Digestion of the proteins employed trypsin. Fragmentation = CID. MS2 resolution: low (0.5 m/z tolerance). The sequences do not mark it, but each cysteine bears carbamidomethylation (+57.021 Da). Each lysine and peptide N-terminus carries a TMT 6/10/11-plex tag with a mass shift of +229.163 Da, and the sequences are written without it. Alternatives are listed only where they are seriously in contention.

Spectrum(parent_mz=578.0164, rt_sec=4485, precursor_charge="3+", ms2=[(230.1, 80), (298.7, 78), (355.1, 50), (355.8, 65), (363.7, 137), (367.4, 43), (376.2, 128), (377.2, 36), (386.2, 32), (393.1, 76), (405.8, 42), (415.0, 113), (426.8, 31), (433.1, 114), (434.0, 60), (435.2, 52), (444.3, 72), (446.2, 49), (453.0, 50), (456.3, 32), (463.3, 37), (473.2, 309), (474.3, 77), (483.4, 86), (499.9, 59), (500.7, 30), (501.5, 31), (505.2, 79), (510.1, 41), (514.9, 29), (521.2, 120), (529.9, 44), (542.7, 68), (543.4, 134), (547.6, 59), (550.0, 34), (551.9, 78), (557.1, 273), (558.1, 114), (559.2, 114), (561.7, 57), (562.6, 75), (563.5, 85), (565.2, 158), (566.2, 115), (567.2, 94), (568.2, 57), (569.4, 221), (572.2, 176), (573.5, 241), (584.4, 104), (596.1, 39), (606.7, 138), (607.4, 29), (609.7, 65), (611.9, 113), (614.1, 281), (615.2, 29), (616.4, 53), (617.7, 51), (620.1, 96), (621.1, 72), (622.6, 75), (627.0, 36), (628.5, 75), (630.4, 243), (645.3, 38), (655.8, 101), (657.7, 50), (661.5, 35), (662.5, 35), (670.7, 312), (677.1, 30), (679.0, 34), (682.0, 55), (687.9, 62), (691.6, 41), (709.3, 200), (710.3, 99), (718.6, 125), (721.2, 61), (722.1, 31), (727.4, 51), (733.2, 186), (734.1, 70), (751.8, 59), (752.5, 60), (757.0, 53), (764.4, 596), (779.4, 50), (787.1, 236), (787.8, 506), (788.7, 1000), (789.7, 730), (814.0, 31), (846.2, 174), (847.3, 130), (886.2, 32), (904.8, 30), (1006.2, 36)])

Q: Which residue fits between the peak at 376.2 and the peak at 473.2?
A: The gap comes to 97.0. The residue that fits is proline (P), residue mass 97.1.

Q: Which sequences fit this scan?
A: YQVLLCPRPK (prob. 0.99)

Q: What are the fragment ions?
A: y1+ (376.2); y2+ (473.2); y4++ (363.7); y7++ (557.1); y8++ (606.7); y9++ (670.7); b1+ (393.1); b2+ (521.2); b4+ (733.2); b8++ (630.4); b7-H2O++ (543.4); p-H2O+++ (572.2); y1+ 13C (377.2); y2+ 13C (474.3); b4+ 13C (734.1)

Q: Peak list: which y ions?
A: y1, y2, y4, y7, y8 and y9.

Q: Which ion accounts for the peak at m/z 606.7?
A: m/z 606.7: y8++, the last 8 residues (VLLCPRPK), charge 2+.